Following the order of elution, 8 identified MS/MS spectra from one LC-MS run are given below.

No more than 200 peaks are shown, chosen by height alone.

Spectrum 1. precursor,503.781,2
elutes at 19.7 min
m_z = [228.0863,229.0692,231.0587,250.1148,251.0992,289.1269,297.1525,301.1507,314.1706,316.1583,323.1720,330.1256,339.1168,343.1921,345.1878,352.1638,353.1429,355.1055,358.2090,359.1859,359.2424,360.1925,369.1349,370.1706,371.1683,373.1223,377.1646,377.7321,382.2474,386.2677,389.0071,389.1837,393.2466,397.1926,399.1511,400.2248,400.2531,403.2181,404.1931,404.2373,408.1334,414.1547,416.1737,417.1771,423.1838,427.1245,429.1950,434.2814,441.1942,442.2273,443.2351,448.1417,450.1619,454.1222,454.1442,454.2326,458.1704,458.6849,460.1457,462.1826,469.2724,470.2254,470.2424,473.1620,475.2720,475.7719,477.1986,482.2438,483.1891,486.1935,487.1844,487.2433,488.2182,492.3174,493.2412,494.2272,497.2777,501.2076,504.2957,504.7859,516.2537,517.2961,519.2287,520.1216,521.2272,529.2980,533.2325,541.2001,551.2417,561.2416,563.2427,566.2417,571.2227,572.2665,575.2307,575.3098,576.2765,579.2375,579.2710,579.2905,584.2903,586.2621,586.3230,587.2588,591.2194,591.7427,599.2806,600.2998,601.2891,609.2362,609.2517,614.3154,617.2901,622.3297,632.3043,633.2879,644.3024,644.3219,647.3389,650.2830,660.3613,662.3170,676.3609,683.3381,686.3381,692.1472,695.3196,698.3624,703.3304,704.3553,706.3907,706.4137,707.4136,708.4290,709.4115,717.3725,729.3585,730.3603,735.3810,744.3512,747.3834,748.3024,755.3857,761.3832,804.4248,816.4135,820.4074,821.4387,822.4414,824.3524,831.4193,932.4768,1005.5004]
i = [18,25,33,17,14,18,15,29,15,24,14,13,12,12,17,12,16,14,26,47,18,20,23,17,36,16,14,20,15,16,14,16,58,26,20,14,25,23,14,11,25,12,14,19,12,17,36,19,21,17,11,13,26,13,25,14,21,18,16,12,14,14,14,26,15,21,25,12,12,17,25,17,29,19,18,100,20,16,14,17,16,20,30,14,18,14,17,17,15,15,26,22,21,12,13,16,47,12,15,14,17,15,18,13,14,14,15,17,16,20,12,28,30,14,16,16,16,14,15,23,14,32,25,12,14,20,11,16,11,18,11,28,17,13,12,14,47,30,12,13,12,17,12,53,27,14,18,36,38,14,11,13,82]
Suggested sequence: GKDDVVFVK (good, 90%)
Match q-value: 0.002
Labelled peaks: y3 at 393.25, y4 at 492.32, y6 at 706.41, y7 at 821.44, y8++ at 475.27, b3 at 301.15, b4 at 416.17, b6 at 614.32, b7 at 761.38, b4-NH3 at 399.15, b7-NH3 at 744.35, a6 at 586.32, y6 isotope at 707.41

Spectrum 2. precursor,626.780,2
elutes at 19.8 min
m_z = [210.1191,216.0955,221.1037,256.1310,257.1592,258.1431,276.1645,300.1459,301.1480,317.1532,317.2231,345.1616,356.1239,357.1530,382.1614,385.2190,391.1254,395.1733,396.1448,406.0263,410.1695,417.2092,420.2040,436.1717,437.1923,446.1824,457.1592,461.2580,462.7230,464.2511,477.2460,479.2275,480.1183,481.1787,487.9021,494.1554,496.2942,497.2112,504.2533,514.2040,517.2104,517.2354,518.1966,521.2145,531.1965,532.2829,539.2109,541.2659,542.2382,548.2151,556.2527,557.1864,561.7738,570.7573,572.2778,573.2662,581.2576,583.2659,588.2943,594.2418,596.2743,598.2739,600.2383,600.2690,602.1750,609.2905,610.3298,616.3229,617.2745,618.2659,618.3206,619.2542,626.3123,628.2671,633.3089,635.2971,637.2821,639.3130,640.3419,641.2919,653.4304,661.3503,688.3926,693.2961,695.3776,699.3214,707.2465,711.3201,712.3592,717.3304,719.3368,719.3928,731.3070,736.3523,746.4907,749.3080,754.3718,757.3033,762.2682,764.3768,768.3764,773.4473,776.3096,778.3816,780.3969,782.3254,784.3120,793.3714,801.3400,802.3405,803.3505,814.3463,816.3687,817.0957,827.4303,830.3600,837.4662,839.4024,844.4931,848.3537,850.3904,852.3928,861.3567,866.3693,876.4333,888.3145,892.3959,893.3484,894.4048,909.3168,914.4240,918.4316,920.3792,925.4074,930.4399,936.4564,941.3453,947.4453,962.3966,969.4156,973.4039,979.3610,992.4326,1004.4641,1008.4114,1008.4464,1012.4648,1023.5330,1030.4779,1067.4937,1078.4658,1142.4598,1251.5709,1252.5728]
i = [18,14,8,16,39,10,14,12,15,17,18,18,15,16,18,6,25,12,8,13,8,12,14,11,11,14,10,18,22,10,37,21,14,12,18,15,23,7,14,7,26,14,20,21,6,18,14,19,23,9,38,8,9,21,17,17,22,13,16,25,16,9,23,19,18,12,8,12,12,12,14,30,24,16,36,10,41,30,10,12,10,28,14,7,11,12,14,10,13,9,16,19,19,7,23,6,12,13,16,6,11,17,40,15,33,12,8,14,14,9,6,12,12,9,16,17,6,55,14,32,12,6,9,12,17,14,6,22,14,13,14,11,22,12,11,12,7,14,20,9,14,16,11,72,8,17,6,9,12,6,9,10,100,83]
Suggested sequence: [Gln->pyro-Glu]-QHGPNVC[Carbamidomethyl]AMQK (good, 90%)
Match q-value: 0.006
Labelled peaks: y4 at 477.25, y5 at 637.28, y6 at 736.35, y7 at 850.39, y8 at 947.45, y9 at 1004.46, b5 at 517.21, b7 at 776.31, y2-H2O at 257.16, y2-NH3 at 258.14, b6-H2O at 598.27, b9-NH3++ at 481.18, a2 at 221.10, prec-NH3++ at 618.27

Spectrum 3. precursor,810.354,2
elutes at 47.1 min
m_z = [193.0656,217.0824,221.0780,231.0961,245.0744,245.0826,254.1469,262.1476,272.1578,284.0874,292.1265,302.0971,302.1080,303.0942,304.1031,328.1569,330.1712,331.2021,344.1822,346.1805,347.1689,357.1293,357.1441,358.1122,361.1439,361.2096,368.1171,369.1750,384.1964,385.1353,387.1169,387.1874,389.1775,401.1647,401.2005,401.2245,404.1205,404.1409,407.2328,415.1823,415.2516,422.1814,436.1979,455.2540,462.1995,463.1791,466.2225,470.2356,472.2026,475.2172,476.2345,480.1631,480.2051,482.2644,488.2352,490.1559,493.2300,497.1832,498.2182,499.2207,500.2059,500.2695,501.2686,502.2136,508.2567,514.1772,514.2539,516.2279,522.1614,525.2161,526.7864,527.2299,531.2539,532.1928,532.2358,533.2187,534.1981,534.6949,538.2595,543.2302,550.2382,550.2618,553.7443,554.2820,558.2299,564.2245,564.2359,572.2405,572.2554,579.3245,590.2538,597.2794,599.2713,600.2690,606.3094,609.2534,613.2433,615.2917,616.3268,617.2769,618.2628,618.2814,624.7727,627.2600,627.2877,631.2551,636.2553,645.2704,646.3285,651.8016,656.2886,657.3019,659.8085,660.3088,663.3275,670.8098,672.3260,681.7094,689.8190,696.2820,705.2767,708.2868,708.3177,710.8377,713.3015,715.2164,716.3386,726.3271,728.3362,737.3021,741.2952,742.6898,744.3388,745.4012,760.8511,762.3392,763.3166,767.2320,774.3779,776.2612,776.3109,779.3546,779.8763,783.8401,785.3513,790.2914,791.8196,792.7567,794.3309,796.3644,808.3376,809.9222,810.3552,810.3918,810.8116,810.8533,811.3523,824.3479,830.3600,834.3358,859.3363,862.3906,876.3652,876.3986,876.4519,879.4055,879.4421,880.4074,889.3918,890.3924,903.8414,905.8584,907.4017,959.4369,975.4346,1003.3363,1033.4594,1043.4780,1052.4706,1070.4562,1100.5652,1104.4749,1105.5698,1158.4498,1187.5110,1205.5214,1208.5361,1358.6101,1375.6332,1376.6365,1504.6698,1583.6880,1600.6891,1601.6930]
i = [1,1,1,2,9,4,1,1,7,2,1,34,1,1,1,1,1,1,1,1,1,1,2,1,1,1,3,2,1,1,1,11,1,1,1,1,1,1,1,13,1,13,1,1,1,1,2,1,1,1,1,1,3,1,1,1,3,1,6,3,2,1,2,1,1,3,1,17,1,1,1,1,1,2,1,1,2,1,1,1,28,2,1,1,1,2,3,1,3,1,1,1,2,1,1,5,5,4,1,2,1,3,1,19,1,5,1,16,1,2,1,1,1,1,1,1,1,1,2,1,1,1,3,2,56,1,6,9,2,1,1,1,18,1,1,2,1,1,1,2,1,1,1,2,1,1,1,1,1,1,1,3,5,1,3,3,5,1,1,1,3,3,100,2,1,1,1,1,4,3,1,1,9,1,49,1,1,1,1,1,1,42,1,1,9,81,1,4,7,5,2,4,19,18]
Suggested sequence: DEGITEVYYQC[Carbamidomethyl]SR (firm, 99%)
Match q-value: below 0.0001
Labelled peaks: y2 at 262.15, y3 at 422.18, y4 at 550.24, y5 at 713.30, y6 at 876.37, y7 at 975.43, y8 at 1104.47, y9 at 1205.52, y10++ at 659.81, y11 at 1375.63, y12 at 1504.67, b2 at 245.07, b3 at 302.10, b4 at 415.18, b5 at 516.23, b6 at 645.27, b7 at 744.34, b8 at 907.40, b9 at 1070.46, y6-NH3 at 859.34, y9-H2O at 1187.51, y11-NH3 at 1358.61, b3-H2O at 284.09, b5-H2O at 498.22, b6-H2O at 627.26, b7-H2O at 726.33, b8-H2O at 889.39, a2 at 217.08, a4 at 387.19, a5 at 488.24, a6 at 617.28, a8 at 879.41, prec++ at 810.36, internal-TE at 231.10, internal-GIT-H2O at 254.15, internal-GIT at 272.16, internal-YQ at 292.13, internal-ITE at 344.18, internal-EGIT at 401.20, internal-TEVY at 493.23, b5-H2O isotope at 499.22, y10++ isotope at 660.31, prec++ isotope at 810.85, prec++ 2nd isotope at 811.35, b8-H2O isotope at 890.39, y11 isotope at 1376.64

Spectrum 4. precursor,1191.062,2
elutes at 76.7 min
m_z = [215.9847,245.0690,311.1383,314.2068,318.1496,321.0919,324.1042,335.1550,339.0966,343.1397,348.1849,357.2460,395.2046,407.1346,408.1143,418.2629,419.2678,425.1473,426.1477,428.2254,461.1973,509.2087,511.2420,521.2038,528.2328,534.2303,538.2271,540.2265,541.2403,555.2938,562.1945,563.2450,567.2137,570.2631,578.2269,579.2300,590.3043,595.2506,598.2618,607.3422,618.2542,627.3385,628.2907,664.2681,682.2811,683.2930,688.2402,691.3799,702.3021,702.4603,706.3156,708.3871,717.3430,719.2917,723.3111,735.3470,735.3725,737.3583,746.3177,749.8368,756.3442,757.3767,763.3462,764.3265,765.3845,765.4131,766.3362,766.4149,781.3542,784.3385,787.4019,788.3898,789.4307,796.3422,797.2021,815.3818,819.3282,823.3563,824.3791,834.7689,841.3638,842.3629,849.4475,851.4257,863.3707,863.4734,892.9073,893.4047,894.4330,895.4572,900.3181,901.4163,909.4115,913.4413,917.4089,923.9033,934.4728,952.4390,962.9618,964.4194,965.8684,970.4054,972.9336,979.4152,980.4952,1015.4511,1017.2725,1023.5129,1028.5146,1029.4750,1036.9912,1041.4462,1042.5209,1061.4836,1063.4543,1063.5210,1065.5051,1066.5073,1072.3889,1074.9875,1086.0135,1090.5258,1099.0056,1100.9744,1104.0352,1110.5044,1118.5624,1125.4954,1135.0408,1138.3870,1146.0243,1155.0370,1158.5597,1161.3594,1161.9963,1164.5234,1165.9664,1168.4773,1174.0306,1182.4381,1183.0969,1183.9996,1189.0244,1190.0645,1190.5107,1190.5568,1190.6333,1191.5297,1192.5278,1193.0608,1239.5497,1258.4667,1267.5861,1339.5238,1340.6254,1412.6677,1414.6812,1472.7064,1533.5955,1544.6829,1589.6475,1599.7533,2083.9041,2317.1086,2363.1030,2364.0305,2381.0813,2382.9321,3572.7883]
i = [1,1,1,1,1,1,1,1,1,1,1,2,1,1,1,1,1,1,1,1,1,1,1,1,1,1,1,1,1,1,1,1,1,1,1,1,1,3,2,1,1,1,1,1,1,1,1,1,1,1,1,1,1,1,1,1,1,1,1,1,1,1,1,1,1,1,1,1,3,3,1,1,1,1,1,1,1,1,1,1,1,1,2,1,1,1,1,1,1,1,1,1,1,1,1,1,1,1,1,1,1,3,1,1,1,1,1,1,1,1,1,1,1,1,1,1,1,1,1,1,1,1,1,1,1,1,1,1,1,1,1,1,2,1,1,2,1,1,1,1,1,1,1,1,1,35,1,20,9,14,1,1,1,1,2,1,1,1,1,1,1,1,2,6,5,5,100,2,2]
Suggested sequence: NYM[Oxidation]IGSVQGNM[Oxidation]LFEGTSYLPK (good, 90%)
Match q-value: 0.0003
Labelled peaks: y3 at 357.25, y5 at 607.34, y6 at 708.39, y7 at 765.41, y13 at 1472.71, b3 at 425.15, b4 at 538.23, b5 at 595.25, b6 at 682.28, b7 at 781.35, b8 at 909.41, y5-NH3 at 590.30, y6-NH3 at 691.38, y9-H2O at 1023.51, y17-H2O++ at 913.44, b3-H2O at 407.13, b3-NH3 at 408.11, b4-NH3 at 521.20, b5-NH3 at 578.23, b6-H2O at 664.27, b7-H2O at 763.35, b7-NH3 at 764.33, b10-NH3 at 1063.45, b3 isotope at 426.15, y7 isotope at 766.41

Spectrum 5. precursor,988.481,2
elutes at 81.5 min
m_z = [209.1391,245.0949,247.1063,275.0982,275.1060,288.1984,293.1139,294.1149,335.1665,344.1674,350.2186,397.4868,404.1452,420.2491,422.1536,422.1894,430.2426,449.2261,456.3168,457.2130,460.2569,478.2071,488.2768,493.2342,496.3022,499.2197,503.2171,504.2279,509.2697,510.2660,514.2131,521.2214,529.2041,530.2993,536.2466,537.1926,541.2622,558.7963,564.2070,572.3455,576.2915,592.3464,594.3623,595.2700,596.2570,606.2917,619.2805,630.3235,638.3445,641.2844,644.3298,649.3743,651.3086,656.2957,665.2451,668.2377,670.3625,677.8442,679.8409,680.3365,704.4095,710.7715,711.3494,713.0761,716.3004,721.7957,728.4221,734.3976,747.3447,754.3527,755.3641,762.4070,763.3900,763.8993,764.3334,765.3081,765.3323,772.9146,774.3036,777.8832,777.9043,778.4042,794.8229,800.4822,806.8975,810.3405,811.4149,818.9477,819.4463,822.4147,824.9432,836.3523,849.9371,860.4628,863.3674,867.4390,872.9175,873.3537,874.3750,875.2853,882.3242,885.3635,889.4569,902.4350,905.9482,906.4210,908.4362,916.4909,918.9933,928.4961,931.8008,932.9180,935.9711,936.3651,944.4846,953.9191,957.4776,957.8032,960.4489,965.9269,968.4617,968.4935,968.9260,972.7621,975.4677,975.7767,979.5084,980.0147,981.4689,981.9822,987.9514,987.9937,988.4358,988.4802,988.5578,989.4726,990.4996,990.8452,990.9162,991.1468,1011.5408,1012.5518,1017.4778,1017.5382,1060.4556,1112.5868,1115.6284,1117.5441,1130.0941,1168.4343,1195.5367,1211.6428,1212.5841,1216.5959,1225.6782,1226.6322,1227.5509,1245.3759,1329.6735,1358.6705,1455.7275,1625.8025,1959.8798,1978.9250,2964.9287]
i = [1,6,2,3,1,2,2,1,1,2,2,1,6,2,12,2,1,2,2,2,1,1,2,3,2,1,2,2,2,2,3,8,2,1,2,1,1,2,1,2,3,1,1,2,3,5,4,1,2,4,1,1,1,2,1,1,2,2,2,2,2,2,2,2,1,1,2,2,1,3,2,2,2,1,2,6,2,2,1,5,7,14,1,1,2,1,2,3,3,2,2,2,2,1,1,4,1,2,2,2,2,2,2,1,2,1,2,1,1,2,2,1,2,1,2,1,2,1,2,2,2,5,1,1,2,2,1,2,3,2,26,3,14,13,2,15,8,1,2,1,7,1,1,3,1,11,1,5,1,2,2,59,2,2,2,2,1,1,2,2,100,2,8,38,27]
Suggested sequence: EYEVPM[Oxidation]PPPEAIFGDLR (good, 90%)
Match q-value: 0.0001
Labelled peaks: y2 at 288.20, y4 at 460.26, y9 at 1017.54, y9++ at 509.27, y11 at 1211.64, y12 at 1358.67, y12++ at 679.84, y13 at 1455.73, y14++ at 777.90, b2 at 293.11, b3 at 422.15, b4 at 521.22, b6 at 765.31, b2-H2O at 275.10, b3-H2O at 404.15, b4-H2O at 503.22, prec++ at 988.48, internal-PM[Oxidation] at 245.09, y12++ isotope at 680.34

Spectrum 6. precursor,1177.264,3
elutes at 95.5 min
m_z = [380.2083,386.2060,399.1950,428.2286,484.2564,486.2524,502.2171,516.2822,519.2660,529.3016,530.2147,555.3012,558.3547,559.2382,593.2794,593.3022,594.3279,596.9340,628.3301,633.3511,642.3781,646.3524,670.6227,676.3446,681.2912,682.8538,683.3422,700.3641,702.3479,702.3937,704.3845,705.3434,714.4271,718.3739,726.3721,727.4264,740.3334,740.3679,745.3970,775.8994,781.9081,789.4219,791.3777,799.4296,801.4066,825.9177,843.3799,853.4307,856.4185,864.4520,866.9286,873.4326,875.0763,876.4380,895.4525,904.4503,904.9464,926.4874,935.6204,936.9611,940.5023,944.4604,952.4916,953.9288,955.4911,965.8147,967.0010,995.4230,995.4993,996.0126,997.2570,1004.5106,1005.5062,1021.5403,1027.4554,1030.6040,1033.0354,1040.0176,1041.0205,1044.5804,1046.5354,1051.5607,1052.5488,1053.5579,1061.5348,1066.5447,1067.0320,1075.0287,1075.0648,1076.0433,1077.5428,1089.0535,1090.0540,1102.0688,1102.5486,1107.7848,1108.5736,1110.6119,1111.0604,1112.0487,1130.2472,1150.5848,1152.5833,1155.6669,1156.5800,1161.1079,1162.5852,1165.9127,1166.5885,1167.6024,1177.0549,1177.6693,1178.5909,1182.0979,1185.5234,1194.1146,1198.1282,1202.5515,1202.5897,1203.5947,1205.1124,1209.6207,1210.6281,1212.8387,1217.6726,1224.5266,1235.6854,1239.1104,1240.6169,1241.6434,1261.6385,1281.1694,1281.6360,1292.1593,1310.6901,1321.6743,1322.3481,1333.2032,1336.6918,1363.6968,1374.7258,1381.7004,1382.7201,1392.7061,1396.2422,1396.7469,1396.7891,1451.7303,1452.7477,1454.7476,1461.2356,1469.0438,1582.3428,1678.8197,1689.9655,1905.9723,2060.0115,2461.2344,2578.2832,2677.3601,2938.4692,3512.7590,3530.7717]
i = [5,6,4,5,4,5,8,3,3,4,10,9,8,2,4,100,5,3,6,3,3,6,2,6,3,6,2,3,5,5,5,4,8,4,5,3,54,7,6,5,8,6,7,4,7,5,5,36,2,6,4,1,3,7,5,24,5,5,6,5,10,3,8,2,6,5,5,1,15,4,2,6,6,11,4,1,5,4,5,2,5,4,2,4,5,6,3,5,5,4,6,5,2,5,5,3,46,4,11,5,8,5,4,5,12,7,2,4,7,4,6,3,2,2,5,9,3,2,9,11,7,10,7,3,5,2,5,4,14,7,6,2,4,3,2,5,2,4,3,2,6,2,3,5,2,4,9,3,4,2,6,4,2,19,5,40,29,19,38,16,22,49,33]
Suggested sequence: VAVSEVVHQASLDVDEAGVTAAATTGVVLM[Oxidation]PFSSR (good, 90%)
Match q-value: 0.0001
Labelled peaks: y5 at 593.30, y6 at 740.33, y7 at 853.43, y8 at 952.49, y9 at 1051.56, y10 at 1108.57, y11 at 1209.62, y12 at 1310.69, y13 at 1381.70, y14 at 1452.75, y19++ at 926.49, b5 at 486.25, b16 at 1678.82, b19 at 1905.97, b22++ at 1075.03, b27 at 2578.28, b28 at 2677.36, y7-CH4SO at 789.42, y10-CH4SO at 1044.58, y13-H2O at 1363.70, y13-NH3++ at 682.85, y14-NH3++ at 718.37, y21-NH3++ at 1040.02, y22-H2O++ at 1089.05, y24-NH3++ at 1203.59, b17-NH3++ at 866.93, b19-H2O++ at 944.46, b20-NH3++ at 995.50, b21-H2O at 2060.01, b24-NH3++ at 1152.58, b25-H2O++ at 1202.59, b26-H2O at 2461.23, y11 isotope at 1210.63

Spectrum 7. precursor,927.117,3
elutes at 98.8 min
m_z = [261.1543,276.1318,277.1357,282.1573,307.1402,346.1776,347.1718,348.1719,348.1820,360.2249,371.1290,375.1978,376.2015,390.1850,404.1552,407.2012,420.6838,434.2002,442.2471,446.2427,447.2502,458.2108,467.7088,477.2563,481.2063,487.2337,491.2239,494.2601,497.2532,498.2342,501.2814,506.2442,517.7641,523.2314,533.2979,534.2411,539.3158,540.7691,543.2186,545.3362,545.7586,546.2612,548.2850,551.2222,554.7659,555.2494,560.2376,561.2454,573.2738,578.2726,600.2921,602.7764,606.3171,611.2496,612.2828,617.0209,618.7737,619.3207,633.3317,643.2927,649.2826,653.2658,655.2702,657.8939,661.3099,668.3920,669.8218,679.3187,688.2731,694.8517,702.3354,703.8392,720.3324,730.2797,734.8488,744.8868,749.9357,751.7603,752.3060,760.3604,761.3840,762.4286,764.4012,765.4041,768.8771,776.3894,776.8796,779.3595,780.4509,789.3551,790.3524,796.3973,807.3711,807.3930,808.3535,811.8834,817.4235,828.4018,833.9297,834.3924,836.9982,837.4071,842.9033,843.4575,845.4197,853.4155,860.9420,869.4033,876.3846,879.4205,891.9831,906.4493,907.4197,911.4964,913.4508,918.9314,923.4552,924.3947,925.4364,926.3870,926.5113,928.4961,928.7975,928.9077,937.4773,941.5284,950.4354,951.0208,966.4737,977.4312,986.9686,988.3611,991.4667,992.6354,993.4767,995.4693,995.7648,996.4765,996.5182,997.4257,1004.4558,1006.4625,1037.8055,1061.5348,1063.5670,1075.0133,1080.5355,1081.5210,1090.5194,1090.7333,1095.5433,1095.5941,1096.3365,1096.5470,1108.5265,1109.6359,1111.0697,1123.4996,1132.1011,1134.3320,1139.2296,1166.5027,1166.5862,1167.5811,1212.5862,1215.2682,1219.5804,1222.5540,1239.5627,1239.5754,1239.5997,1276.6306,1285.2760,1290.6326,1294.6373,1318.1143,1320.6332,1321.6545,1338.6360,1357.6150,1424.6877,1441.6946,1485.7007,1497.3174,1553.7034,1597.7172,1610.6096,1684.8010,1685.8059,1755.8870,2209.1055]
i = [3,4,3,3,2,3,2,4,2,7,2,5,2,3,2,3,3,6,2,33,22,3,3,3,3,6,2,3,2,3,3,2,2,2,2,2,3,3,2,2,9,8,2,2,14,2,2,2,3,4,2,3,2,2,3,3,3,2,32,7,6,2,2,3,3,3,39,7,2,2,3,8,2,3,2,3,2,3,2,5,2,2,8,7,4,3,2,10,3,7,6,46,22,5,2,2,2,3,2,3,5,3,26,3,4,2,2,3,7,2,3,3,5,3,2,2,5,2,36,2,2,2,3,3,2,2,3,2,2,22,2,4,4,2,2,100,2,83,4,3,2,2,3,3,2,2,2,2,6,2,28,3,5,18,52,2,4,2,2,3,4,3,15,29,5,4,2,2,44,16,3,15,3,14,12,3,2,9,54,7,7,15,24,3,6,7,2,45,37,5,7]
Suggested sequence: VGGGYGSTQSTIMVFQAVAEYWSNVK (good, 90%)
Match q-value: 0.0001
Labelled peaks: y3 at 360.22, y5 at 633.33, y6 at 796.40, y7 at 925.44, y9 at 1095.54, y9++ at 548.29, y10 at 1166.59, y11 at 1294.64, y12 at 1441.69, b5 at 434.20, b6 at 491.22, b9 at 807.37, b12 at 1108.53, b13 at 1239.56, b14 at 1338.64, b15 at 1485.70, b17 at 1684.80, y6-NH3 at 779.36, y6-NH3++ at 390.19, y7-H2O at 907.42, y11-H2O at 1276.63, y12-NH3 at 1424.69, b7-H2O at 560.24, b9-H2O at 789.36, b10-H2O at 876.38, b11-H2O at 977.43, b12-H2O at 1090.52, b13-NH3 at 1222.55, b14-H2O at 1320.63, a12 at 1080.54, internal-FQ at 276.13, internal-TIM at 346.18, internal-FQA at 347.17, internal-MVFQ at 506.24, internal-YWSN at 551.22, b9-H2O isotope at 790.35, y9 isotope at 1096.55, b17 isotope at 1685.81

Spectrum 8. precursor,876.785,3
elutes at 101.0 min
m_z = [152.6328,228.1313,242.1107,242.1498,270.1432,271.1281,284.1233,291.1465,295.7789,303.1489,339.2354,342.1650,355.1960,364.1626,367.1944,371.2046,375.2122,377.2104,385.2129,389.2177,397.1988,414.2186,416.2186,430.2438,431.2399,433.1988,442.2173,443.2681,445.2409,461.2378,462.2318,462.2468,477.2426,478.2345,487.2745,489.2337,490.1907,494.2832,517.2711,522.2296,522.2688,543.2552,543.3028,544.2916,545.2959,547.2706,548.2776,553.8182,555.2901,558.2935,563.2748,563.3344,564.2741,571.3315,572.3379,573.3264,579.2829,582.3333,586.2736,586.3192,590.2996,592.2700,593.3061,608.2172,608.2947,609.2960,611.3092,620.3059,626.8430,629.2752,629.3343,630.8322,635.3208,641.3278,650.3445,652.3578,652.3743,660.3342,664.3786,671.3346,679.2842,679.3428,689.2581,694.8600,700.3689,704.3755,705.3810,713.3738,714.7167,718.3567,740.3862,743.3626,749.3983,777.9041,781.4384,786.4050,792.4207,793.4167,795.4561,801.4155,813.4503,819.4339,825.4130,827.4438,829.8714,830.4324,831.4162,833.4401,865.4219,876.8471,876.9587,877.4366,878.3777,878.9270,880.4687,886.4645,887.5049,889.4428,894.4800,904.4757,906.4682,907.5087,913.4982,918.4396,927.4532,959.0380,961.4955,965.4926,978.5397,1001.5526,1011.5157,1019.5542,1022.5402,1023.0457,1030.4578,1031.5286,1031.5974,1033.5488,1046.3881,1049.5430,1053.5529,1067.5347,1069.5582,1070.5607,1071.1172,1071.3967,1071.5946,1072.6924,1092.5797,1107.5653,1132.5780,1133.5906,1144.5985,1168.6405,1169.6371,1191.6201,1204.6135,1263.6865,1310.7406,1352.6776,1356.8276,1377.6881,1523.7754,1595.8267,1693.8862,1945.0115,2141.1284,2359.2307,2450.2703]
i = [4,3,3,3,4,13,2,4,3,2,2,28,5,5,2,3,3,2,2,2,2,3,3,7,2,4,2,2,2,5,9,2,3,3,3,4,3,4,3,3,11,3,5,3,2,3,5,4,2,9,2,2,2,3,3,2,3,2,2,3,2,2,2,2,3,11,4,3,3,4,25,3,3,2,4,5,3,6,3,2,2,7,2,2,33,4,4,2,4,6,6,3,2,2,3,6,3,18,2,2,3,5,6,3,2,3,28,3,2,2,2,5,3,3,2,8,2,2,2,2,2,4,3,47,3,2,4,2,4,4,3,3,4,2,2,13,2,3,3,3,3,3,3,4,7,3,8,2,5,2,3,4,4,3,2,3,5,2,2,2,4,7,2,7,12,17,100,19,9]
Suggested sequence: NIFFSPLSISTAFATLSMAAQGPTR (firm, 99%)
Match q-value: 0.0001
Labelled peaks: y4 at 430.24, y5 at 558.29, y6 at 629.33, y7 at 700.37, y8 at 831.42, y8++ at 416.22, y9 at 918.44, y10 at 1031.53, y11 at 1132.58, b2 at 228.13, b4 at 522.27, b5 at 609.30, b7 at 819.43, b8 at 906.47, b9 at 1019.55, y12-H2O++ at 593.31, b5-NH3 at 592.27, b7-H2O at 801.42, b8-NH3 at 889.44, b9-H2O at 1001.55, b16-NH3 at 1693.89, internal-FSPL at 445.24, y11 isotope at 1133.59

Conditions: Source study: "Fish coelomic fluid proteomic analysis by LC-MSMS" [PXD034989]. Proteins were digested with trypsin. The spectra were recorded on timsTOF Pro.